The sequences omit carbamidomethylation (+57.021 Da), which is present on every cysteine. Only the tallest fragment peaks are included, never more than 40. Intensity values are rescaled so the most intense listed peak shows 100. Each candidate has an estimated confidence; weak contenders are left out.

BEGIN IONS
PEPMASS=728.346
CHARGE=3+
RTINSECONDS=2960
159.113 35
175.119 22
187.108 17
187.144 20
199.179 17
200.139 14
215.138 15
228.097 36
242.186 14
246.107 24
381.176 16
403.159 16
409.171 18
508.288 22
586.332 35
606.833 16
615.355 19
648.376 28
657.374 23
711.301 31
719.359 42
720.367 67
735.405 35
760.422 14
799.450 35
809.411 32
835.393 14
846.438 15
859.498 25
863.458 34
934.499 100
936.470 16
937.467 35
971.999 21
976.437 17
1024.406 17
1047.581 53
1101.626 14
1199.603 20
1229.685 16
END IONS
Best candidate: NLM[Oxidation]SDKAAELSATDPDYGIR
Probability: 90%
Mods: oxidation on M3 | Theoretical neutral mass: 2182.0212 Da | Matched intensity: 15% | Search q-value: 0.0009
Identified fragments: [(175.119, "y1"), (508.288, "y4"), (720.367, "y6"), (835.393, "y7"), (976.437, "b9"), (200.139, "a2")]

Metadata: The sample originates from Nasonia vitripennis. Digest: trypsin. Measured on Q Exactive HF.